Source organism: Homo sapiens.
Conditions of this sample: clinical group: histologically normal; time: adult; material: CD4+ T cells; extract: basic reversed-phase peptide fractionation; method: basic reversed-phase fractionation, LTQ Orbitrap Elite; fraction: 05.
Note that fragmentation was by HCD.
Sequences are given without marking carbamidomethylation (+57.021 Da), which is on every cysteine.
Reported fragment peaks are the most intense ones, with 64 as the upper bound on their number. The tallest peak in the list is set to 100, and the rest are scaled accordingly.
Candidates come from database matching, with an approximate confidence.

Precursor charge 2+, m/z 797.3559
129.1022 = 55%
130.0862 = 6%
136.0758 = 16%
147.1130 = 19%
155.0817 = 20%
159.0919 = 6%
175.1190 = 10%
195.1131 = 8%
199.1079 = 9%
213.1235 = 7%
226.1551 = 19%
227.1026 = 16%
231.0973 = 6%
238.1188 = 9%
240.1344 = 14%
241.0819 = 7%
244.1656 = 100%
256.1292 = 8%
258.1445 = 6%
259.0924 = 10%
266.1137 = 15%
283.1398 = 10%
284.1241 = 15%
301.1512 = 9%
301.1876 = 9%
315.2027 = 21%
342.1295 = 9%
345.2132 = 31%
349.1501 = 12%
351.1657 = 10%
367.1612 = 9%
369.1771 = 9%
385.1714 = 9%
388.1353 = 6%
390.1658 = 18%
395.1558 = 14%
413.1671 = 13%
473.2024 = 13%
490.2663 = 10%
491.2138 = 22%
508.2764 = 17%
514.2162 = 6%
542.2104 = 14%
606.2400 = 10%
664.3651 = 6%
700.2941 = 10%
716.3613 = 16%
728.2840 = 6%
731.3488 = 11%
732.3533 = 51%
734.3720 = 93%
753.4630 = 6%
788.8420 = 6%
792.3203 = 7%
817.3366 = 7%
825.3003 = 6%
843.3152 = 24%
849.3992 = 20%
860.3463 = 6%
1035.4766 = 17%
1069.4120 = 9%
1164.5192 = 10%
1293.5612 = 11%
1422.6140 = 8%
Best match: [+43.0058]-KEEEWDPEYTPK, 99%
Calculated mass: 1592.6995 Da; Error: -1.4 ppm; Matched intensity: 67%; Cleavages seen: 10 of 11; From protein: Bcl-2-associated transcription factor 1 (BCLAF1, Q9NYF8); Taxon: Homo sapiens; Residues the ladder does not order: P7-E8
Peak labels:
| m/z | ion |
|---|---|
| 129.1022 | y(1)-H2O |
| 130.0862 | y(1)-NH3 |
| 136.0758 | immonium Y |
| 147.1130 | y(1) |
| 159.0919 | immonium W |
| 199.1079 | int TP |
| 226.1551 | y(2)-H2O |
| 227.1026 | int PE |
| 231.0973 | int EE-CO |
| 241.0819 | int EE-H2O |
| 244.1656 | y(2) |
| 259.0924 | int EE |
| 283.1398 | b(2)-H2O |
| 284.1241 | b(2)-NH3 |
| 301.1512 | b(2) |
| 342.1295 | int DPE |
| 345.2132 | y(3) |
| 388.1353 | int EEE |
| 390.1658 | int PEY |
| 413.1671 | b(3)-NH3 |
| 490.2663 | y(4)-H2O |
| 491.2138 | int PEYT |
| 508.2764 | y(4) |
| 542.2104 | b(4)-NH3 |
| 716.3613 | y(6)-H2O |
| 728.2840 | b(5)-NH3 |
| 734.3720 | y(6) |
| 788.8420 | parent-NH3(2+) |
| 843.3152 | b(6)-NH3 |
| 849.3992 | y(7) |
| 860.3463 | b(6) |
| 1035.4766 | y(8) |
| 1069.4120 | b(8)-NH3 |
| 1164.5192 | y(9) |
| 1293.5612 | y(10) |
| 1422.6140 | y(11) |